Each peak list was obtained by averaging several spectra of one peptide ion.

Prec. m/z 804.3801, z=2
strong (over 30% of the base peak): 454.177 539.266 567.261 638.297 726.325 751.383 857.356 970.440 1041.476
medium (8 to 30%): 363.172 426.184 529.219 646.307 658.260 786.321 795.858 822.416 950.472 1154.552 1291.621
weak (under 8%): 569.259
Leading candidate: GVC[Carbamidomethyl]HIALAQEGHC[Carbamidomethyl]R - 99%
Modified residues: carbamidomethylation on C3 and carbamidomethylation on C13 | Formula: C65H106N24O20S2 | Monoisotopic mass: 1606.7457 Da | Explained intensity: 98%
Matched peaks:
m/z 426.184: a4
m/z 454.177: b4
m/z 529.219: y4
m/z 539.266: a5
m/z 567.261: b5
m/z 569.259: y10-NH3^2
m/z 638.297: b6
m/z 646.307: y11^2
m/z 658.260: y5
m/z 726.325: y12^2
m/z 751.383: b7
m/z 786.321: y6
m/z 795.858: precursor-NH3^2
m/z 822.416: b8
m/z 857.356: y7
m/z 950.472: b9
m/z 970.440: y8
m/z 1041.476: y9
m/z 1154.552: y10
m/z 1291.621: y11

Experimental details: Organism: Zea mays. Fragment ions were generated by CID.